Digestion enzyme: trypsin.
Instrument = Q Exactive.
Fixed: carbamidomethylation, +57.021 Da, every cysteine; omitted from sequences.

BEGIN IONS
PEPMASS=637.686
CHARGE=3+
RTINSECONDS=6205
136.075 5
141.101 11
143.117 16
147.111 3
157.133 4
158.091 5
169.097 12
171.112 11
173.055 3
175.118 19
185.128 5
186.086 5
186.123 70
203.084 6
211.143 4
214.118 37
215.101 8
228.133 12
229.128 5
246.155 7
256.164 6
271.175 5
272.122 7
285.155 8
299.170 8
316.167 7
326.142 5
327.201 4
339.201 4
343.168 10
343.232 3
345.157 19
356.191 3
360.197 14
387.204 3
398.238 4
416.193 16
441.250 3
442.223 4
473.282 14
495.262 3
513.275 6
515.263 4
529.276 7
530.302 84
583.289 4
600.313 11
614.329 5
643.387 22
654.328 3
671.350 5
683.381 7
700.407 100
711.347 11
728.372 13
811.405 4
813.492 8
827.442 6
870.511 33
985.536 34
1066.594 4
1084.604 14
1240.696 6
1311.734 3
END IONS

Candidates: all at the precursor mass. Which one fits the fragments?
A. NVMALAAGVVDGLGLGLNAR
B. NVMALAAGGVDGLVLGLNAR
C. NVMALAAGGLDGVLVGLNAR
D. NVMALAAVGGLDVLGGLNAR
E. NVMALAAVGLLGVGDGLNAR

NVMALAAGVVDGLGLGLNAR, choice A. Looking at matched b and y ions, we get 21 for A, 15 for B, 14 for C, 16 for D and 15 for E.

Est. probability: 99%
Fragment annotation: y1 = 175.118; y2 = 246.155; y3 = 360.197; y4 = 473.282; y5 = 530.302; y6 = 643.387; y7 = 700.407; y8 = 813.492; y9 = 870.511; y10 = 985.536; y11 = 1084.604; y13 = 1240.696; y14 = 1311.734; b2 = 214.118; b3 = 345.157; b4 = 416.193; b5 = 529.276; b6 = 600.313; b7 = 671.350; b8 = 728.372; b9 = 827.442; y1-NH3 = 158.091; y2-NH3 = 229.128; y3-NH3 = 343.168; y5-NH3 = 513.275; y7-NH3 = 683.381; y11-H2O = 1066.594; b6-NH3 = 583.289; b7-NH3 = 654.328; b8-NH3 = 711.347; a2 = 186.123; GL-CO internal = 143.117; AL-CO internal = 157.133; GL internal = 171.112; DG internal = 173.055; AL internal = 185.128; NA internal = 186.086; MA internal = 203.084; VD internal = 215.101; LN internal = 228.133; ALA internal = 256.164; VDG internal = 272.122; GLN internal = 285.155; LNA internal = 299.170; MAL internal = 316.167; ALAA internal = 327.201; GLNA internal = 356.191; MALA internal = 387.204; LGLN internal = 398.238